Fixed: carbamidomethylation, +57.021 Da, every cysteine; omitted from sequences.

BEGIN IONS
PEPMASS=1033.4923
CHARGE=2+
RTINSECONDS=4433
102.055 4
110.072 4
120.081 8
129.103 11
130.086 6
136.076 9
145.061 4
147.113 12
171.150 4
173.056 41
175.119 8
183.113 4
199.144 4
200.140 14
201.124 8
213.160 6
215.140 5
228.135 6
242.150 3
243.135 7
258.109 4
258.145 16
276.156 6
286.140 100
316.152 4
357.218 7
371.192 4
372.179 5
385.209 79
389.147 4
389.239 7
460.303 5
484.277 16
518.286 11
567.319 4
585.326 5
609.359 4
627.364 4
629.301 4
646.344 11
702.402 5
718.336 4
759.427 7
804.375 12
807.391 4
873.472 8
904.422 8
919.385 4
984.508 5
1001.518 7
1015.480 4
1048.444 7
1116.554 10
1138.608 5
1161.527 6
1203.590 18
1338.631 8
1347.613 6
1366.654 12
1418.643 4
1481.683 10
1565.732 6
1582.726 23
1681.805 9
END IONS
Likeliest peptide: (carb)-EIVVTDYSDQNLQELEK
Assignment confidence: probable
Other candidates: nothing close
Mods: carbamylation on the N-terminus | Formula: C88H140N22O35 | Calculated monoisotopic mass: 2064.9851 Da | Precursor mass error: -7.3 ppm | Bonds covered: 16 of 16 | Protein: Nicotinamide N-methyltransferase (NNMT, P40261) | Location: 80-96 | Species: Homo sapiens | Measured neutral mass: 2064.970 Da
Assignments: immonium E at 102.055 | y1-H2O at 129.103 | y1-NH3 at 130.086 | immonium Y at 136.076 | a1 at 145.061 | y1 at 147.113 | int. VV-CO at 171.150 | b1 at 173.056 | int. VT-H2O at 183.113 | int. VV at 199.144 | int. NL-CO at 200.140 | int. VT at 201.124 | int. IV at 213.160 | int. EL-CO at 215.140 | int. NL at 228.135 | int. LQ at 242.150 | int. EL at 243.135 | int. QE at 258.109 | a2 at 258.145 | y2 at 276.156 | b2 at 286.140 | int. VTD at 316.152 | a3 at 357.218 | int. LQE at 371.192 | int. ELE at 372.179 | b3 at 385.209 | y3 at 389.239 | b4 at 484.277 | y4 at 518.286 | b5-H2O at 567.319 | b5 at 585.326 | y5 at 646.344 | y6 at 759.427 | y7 at 873.472 | y8-NH3 at 984.508 | y8 at 1001.518 | y9 at 1116.554 | y10 at 1203.590 | y11 at 1366.654 | y12 at 1481.683 | y13 at 1582.726 | y14 at 1681.805

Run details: The sample material stems from Homo sapiens. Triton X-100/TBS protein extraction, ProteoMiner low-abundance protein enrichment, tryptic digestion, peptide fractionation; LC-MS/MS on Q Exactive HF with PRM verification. The digest was prepared with trypsin. Acquired with HCD fragmentation.